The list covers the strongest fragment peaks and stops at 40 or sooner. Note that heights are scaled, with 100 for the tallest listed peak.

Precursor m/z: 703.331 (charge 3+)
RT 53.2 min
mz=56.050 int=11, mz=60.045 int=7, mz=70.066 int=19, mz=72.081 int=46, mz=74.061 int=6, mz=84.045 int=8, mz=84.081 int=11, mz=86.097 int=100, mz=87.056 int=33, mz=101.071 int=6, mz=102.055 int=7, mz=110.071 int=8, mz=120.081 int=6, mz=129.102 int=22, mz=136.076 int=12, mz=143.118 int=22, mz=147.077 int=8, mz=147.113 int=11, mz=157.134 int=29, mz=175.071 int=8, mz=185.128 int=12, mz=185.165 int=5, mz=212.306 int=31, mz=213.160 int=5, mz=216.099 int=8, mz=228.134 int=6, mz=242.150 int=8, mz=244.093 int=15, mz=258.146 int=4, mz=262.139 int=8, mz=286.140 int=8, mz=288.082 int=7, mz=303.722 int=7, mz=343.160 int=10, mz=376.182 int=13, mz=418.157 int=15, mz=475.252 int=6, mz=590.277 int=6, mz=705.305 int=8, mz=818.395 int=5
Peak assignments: y1+ +K (147.113) | y1++ (74.061) | y2+ +D (262.139) | y3+ +N (376.182) | y4+ +V (475.252) | y5+ +D (590.277) | y6+ +D (705.305) | y7+ +L (818.395) | b2+ +SS (175.071) | b4+ +NE (418.157) | y1-H2O+ (129.102) | a1+ (60.045) | a2+ (147.077) | int. LA-CO (157.134) | int. LA (185.128) | int. VL-CO (185.165) | int. VL (213.160) | int. NT (216.099) | int. NE (244.093) | int. NEV (343.160) | immonium V (72.081) | immonium E-H2O (84.045) | immonium K-NH3 (84.081) | immonium L/I (86.097) | immonium N (87.056) | immonium E (102.055)
Candidates:
1. SSNEVLANTNM(+15.99)LLDDVNDK, 0.99
Modified residues: oxidation on M11 | Formula: C85H142N24O36S | Matched intensity: 73% | Backbone bonds with an ion: 9 of 18 | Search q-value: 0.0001 | Protein's organism: Fructobacillus tropaeoli | Residues whose order the peaks leave open: N3-E4, V5-L12

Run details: Organism: Fructobacillus tropaeoli. The sample: strain: CRL 2034; material: cell-free extract; medium: MRSf; time: 24 h growth; extract: size-exclusion chromatography selenium peak fraction, trypsin digest. The proteins were cleaved with trypsin. Mass spectrometer Q Exactive HF, fragmentation HCD.